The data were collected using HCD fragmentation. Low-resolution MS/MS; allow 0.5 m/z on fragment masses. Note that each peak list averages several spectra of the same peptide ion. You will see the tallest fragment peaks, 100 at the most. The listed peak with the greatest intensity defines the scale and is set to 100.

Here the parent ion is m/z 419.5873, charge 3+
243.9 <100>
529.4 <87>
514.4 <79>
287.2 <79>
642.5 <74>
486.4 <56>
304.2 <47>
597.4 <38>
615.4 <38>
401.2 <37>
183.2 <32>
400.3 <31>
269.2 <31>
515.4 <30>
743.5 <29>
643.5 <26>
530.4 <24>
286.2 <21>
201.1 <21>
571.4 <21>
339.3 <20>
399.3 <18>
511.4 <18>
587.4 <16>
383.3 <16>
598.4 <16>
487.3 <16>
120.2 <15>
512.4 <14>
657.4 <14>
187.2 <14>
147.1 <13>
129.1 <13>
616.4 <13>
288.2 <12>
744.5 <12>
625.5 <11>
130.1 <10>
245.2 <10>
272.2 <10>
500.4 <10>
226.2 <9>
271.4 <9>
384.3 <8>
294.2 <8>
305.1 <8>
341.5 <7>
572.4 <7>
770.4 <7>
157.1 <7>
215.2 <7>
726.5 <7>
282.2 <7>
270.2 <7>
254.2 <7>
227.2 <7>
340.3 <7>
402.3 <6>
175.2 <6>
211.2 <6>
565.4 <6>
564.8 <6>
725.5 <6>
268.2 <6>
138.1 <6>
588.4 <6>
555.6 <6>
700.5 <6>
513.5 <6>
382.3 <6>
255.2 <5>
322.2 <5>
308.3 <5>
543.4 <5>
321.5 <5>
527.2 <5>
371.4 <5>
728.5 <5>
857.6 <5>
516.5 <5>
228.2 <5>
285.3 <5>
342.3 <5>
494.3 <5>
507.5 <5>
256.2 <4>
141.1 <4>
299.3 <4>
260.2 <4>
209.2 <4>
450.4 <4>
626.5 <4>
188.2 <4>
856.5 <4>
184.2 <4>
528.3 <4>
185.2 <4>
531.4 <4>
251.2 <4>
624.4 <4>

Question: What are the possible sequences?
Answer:
1. FRPITLERPK - 99%

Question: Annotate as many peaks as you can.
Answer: 529.4: y4 | 514.4: b4 | 287.2: b2-NH3 | 642.5: y5 | 486.4: a4 | 304.2: b2 | 597.4: b5-H2O | 615.4: b5 | 401.2: b3 | 400.3: y3 | 515.4: b4 13C | 743.5: y6 | 643.5: y5 13C | 530.4: y4 13C | 286.2: b2-H2O or y7^3 | 511.4: y4-H2O | 383.3: b3-H2O or y3-NH3 | 598.4: b5-H2O 13C | 120.2: immonium F | 147.1: y1 | 129.1: y1-H2O | 616.4: b5 13C | 744.5: y6 13C | 226.2: y2-H2O | 402.3: b3 13C | 382.3: y3-H2O | 728.5: b6 | 857.6: b7 | 856.5: y7

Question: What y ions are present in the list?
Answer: y1, y3, y4, y5, y6 and y7.